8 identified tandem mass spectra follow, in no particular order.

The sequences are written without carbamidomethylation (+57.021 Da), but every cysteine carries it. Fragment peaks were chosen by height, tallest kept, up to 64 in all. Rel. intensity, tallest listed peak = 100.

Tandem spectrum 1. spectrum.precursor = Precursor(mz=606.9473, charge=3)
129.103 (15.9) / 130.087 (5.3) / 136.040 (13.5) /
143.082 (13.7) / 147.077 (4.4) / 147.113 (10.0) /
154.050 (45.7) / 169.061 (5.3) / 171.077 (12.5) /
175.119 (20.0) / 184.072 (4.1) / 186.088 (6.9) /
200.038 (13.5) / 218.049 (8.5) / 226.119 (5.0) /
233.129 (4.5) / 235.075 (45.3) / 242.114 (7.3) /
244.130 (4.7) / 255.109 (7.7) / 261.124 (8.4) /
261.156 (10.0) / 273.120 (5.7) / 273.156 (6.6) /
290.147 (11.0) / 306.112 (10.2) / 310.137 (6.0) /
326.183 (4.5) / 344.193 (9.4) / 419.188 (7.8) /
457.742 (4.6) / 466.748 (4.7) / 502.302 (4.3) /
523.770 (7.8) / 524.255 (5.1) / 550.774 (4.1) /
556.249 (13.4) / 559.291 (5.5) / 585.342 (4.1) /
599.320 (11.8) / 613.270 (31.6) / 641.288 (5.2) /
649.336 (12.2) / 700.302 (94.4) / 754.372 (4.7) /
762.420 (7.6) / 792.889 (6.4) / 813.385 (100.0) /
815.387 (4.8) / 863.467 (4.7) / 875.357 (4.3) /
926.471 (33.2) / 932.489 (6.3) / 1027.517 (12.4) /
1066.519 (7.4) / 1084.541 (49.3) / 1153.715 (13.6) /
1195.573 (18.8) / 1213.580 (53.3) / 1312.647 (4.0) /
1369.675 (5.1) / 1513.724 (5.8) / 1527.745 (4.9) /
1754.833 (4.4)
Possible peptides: {"SM[Oxidation]AGSGVEGTIISGHEDR": "99%"}
Modified residues: oxidation on M2; Formula: C72H119N23O30S; Mass error: -0.7 ppm; Bonds covered: 15 of 17; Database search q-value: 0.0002; Residues the ladder does not order: S1-M2, G4-S5
Interpreted peaks:
171.077 → b2-CH4SO
175.119 → y1
226.119 → int SGV-H2O
235.075 → b2
242.114 → b3-CH4SO
244.130 → int SGV
273.120 → y2-NH3
290.147 → y2
306.112 → b3
419.188 → y3
556.249 → y4
613.270 → y5
700.302 → y6
792.889 → y16^2
813.385 → y7
875.357 → b10-H2O
926.471 → y8
1027.517 → y9
1084.541 → y10
1195.573 → y11-H2O
1213.580 → y11
1312.647 → y12
1369.675 → y13
1513.724 → y15

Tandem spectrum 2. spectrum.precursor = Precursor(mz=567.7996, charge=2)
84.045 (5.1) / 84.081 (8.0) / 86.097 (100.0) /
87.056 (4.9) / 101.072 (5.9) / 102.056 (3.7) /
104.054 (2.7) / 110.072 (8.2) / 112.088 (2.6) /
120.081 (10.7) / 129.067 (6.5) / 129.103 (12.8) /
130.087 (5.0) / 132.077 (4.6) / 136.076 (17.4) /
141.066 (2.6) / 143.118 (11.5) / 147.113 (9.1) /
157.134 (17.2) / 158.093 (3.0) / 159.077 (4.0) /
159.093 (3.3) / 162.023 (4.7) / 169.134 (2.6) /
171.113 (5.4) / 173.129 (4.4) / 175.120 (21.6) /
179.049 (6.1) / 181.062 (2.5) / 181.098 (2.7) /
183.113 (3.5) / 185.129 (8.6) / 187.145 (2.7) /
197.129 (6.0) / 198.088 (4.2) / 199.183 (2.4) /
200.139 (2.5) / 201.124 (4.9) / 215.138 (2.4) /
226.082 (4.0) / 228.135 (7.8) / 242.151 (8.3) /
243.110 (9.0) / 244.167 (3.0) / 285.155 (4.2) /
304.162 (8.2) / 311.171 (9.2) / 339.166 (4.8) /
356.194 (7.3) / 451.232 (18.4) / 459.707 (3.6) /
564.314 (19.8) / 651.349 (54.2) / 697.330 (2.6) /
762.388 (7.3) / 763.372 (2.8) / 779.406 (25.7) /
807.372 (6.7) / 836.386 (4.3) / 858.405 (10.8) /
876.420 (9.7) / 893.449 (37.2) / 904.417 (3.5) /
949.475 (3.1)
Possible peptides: {"AGLNQSLFER": "99%"}
Modified residues: none; Formula: C49H79N15O16; Mass error: +1.5 ppm; Bonds covered: 8 of 9; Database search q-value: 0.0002; Residues the ladder does not order: A1-G2
Interpreted peaks:
84.045 → imm(E-H2O)
86.097 → imm(L/I)
87.056 → imm(N)
101.072 → a2
102.056 → imm(E)
112.088 → imm(R-NH3)
120.081 → imm(F)
129.067 → b2
143.118 → int GL-CO
158.093 → y1-NH3
171.113 → int GL
173.129 → int SL-CO
175.120 → y1
183.113 → int SL-H2O
200.139 → int LN-CO
201.124 → int SL
228.135 → int LN
242.151 → b3
243.110 → int NQ
285.155 → int GLN
304.162 → y2
339.166 → b4-NH3
356.194 → b4
451.232 → y3
564.314 → y4
651.349 → y5
779.406 → y6
876.420 → y7-NH3
893.449 → y7

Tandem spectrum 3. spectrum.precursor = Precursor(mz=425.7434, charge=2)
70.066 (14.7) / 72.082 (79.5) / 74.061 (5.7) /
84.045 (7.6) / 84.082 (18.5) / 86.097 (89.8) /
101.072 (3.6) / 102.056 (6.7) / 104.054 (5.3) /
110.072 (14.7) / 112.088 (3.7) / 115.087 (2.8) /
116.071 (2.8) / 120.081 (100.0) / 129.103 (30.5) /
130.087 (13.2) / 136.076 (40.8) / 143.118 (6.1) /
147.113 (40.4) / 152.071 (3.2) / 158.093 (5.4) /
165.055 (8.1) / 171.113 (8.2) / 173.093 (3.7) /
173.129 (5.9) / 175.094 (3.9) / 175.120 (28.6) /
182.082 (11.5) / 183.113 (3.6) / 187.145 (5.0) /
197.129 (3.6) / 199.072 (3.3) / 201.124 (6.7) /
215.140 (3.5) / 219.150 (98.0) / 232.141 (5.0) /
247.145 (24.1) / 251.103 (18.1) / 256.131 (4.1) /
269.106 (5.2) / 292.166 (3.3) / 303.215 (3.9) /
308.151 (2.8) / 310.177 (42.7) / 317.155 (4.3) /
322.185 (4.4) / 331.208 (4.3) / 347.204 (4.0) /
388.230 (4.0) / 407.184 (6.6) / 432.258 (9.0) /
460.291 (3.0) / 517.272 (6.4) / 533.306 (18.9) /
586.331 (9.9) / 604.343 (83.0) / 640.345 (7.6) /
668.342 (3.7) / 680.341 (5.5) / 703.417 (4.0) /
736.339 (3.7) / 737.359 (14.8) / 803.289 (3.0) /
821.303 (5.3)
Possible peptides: {"FVATTVGR": "99%"}
Modified residues: none; Formula: C38H63N11O11; Mass error: +1.6 ppm; Bonds covered: 7 of 7; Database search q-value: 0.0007; Residues the ladder does not order: none
Interpreted peaks:
72.082 → imm(V)
74.061 → imm(T)
112.088 → imm(R-NH3)
120.081 → imm(F)
143.118 → int VA-CO
158.093 → y1-NH3
171.113 → int VA
173.093 → int AT
173.129 → int TV-CO
175.120 → y1
183.113 → int TV-H2O
201.124 → int TV
219.150 → a2
232.141 → y2
247.145 → b2
331.208 → y3
432.258 → y4
533.306 → y5
586.331 → y6-H2O
604.343 → y6
703.417 → y7

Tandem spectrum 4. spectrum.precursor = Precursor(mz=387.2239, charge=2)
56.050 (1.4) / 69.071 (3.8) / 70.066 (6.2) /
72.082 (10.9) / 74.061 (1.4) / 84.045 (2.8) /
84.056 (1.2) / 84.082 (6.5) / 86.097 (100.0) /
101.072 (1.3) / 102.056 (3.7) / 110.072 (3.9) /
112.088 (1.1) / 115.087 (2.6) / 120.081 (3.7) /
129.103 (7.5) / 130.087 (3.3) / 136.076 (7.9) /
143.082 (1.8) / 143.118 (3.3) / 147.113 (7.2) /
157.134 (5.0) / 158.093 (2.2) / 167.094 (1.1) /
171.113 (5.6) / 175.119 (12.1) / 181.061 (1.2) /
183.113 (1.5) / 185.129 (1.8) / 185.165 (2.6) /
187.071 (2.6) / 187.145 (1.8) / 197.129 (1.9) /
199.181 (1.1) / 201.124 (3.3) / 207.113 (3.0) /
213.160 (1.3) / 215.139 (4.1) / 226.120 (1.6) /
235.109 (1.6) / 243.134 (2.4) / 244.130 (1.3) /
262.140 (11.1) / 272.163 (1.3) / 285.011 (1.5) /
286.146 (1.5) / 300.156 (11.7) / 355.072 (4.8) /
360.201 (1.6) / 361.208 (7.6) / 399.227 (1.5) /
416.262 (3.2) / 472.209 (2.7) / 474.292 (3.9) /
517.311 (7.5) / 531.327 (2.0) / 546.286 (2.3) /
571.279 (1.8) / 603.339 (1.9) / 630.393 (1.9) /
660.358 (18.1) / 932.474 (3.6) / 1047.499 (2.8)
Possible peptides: {"IGEIVDK": "99%"}
Modified residues: none; Formula: C34H60N8O12; Mass error: +0.2 ppm; Bonds covered: 6 of 6; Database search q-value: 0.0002; Residues the ladder does not order: none
Interpreted peaks:
72.082 → imm(V)
84.045 → imm(E-H2O)
84.082 → imm(K-NH3)
86.097 → imm(L/I)
102.056 → imm(E)
129.103 → y1-H2O
130.087 → y1-NH3
143.118 → a2
147.113 → y1
171.113 → b2
185.165 → int IV-CO
187.071 → int GE
213.160 → int IV
215.139 → int EI-CO
243.134 → int EI
244.130 → y2-H2O
262.140 → y2
272.163 → a3
300.156 → b3
361.208 → y3
399.227 → int GEIV
474.292 → y4
603.339 → y5
660.358 → y6

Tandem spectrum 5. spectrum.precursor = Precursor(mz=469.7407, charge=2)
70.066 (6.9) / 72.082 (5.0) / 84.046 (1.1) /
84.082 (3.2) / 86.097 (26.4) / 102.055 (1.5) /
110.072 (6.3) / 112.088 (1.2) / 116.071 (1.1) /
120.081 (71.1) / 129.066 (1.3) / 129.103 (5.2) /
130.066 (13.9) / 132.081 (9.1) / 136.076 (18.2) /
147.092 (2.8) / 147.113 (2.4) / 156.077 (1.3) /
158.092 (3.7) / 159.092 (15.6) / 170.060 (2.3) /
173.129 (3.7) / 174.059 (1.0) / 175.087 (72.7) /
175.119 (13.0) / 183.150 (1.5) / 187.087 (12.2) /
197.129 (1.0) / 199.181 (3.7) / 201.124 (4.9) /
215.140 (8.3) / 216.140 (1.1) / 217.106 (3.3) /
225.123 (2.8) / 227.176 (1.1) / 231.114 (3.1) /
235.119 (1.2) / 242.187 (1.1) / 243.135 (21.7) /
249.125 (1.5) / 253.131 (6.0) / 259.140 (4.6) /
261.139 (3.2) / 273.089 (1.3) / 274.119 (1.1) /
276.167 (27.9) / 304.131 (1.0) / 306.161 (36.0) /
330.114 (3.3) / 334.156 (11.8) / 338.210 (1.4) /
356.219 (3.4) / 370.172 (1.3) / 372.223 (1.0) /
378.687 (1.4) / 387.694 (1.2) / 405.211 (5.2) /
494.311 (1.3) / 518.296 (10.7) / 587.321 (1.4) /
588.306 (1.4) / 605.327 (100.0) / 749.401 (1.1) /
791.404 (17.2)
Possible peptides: {"FWSLETR": "99%"}
Modified residues: none; Formula: C44H63N11O12; Mass error: +1.2 ppm; Bonds covered: 6 of 6; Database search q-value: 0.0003; Residues the ladder does not order: none
Interpreted peaks:
84.046 → imm(E-H2O)
86.097 → imm(L/I)
102.055 → imm(E)
112.088 → imm(R-NH3)
120.081 → imm(F)
158.092 → y1-NH3
159.092 → imm(W)
173.129 → int SL-CO
175.119 → y1
201.124 → int SL
215.140 → int LE-CO
225.123 → int LE-H2O
243.135 → int LE
259.140 → y2-NH3
274.119 → int WS
276.167 → y2
306.161 → a2
334.156 → b2
387.694 → y6-NH3^2
405.211 → y3
518.296 → y4
587.321 → y5-H2O
588.306 → y5-NH3
605.327 → y5
791.404 → y6

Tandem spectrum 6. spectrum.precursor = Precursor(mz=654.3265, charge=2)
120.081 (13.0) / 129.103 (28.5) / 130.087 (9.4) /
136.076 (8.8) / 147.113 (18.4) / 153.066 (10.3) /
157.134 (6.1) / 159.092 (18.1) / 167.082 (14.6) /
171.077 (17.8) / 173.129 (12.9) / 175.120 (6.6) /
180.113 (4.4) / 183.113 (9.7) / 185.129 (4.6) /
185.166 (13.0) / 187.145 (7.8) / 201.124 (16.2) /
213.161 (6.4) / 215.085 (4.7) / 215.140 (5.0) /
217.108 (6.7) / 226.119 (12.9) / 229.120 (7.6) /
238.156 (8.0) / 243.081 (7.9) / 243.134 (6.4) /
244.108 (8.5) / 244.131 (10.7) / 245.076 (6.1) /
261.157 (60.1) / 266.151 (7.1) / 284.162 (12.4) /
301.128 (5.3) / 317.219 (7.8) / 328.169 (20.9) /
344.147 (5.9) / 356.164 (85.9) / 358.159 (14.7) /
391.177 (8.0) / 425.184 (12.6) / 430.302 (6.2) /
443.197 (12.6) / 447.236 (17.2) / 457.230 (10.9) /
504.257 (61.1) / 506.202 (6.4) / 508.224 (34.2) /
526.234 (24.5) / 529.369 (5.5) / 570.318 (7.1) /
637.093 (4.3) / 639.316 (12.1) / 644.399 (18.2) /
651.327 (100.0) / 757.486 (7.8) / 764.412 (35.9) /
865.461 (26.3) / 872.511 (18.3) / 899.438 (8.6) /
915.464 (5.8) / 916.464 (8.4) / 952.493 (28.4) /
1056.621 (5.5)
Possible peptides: {"[Gln->pyro-Glu]-QMLSTIFGWNK": "99%"}
Modified residues: cyclisation to pyroglutamate on the N-terminus; Formula: C61H90N14O16S; Mass error: +0.3 ppm; Bonds covered: 9 of 10; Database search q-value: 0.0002; Residues the ladder does not order: Q1-M2
Interpreted peaks:
120.081 → imm(F)
129.103 → y1-H2O
130.087 → y1-NH3
147.113 → y1
159.092 → imm(W)
173.129 → int LS-CO
183.113 → int LS-H2O
187.145 → int TI-CO
201.124 → int LS
215.085 → a2
215.140 → int TI
243.081 → b2
244.108 → int GW
244.131 → y2-NH3
261.157 → y2
328.169 → a3
356.164 → b3
391.177 → int FGW
425.184 → b4-H2O
443.197 → b4
447.236 → y3
504.257 → y4
526.234 → b5-H2O
639.316 → b6-H2O
651.327 → y5
764.412 → y6
865.461 → y7
952.493 → y8

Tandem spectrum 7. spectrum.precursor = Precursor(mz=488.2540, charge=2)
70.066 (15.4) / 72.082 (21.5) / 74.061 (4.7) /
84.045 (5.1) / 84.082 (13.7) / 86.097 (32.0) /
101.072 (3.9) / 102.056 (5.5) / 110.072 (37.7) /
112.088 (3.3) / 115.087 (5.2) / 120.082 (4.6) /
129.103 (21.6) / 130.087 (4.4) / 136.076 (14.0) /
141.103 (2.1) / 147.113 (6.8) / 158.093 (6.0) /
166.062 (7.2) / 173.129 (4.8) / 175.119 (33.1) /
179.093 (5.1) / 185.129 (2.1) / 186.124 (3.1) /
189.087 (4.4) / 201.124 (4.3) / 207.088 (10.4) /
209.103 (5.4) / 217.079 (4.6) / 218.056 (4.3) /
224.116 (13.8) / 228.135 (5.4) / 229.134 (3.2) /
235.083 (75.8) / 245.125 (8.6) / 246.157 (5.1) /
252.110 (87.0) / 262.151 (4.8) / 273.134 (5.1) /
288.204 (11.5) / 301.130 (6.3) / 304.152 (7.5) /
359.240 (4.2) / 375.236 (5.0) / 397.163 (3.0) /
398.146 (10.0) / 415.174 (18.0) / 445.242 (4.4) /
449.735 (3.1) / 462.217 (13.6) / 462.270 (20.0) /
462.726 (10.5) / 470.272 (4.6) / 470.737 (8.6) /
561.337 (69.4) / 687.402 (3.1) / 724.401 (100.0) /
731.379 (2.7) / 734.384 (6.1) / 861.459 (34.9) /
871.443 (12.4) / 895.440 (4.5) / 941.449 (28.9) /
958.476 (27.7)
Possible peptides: {"NHYVSLSR": "99%"}
Modified residues: none; Formula: C42H66N14O13; Mass error: +0.1 ppm; Bonds covered: 7 of 7; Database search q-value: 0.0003; Residues the ladder does not order: none
Interpreted peaks:
72.082 → imm(V)
86.097 → imm(L/I)
110.072 → imm(H)
112.088 → imm(R-NH3)
136.076 → imm(Y)
158.093 → y1-NH3
173.129 → int SL-CO
175.119 → y1
201.124 → int SL
224.116 → a2
235.083 → b2-NH3
245.125 → y2-NH3
252.110 → b2
262.151 → y2
273.134 → int HY-CO
301.130 → int HY
375.236 → y3
397.163 → b3-H2O
398.146 → b3-NH3
415.174 → b3
445.242 → y4-NH3
462.270 → y4
561.337 → y5
724.401 → y6
861.459 → y7

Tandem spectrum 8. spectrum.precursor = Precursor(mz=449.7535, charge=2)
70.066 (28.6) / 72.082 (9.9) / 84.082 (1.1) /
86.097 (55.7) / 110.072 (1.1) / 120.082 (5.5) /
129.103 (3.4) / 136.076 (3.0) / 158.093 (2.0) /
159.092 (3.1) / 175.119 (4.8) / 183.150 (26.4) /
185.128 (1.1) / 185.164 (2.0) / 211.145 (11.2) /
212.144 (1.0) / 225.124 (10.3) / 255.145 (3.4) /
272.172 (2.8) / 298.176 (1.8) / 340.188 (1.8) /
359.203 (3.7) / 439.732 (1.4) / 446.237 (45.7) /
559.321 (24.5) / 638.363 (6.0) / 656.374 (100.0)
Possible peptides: {"[Acetyl]-SLPLSSPR": "99%"}
Modified residues: acetylation on the N-terminus; Formula: C39H67N11O13; Mass error: +0.5 ppm; Bonds covered: 6 of 7; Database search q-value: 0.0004; Residues the ladder does not order: S1-L2
Interpreted peaks:
70.066 → imm(P)
86.097 → imm(L/I)
158.093 → y1-NH3
175.119 → y1
183.150 → int LP-CO
211.145 → int LP
225.124 → b2-H2O
255.145 → y2-NH3
272.172 → y2
298.176 → int PLS
340.188 → b3
359.203 → y3
446.237 → y4
559.321 → y5
638.363 → y6-H2O
656.374 → y6

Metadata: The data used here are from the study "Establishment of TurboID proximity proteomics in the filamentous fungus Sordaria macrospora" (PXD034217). The analysed material came from Sordaria macrospora. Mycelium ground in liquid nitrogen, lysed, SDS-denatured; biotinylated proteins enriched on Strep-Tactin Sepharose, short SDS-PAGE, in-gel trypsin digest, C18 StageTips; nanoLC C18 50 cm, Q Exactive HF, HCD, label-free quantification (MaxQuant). The sample was digested using trypsin. The mass spectrometer used for acquisition was Q Exactive HF. Processing: isotope clusters collapsed and converted to charge 1; other peaks left as measured.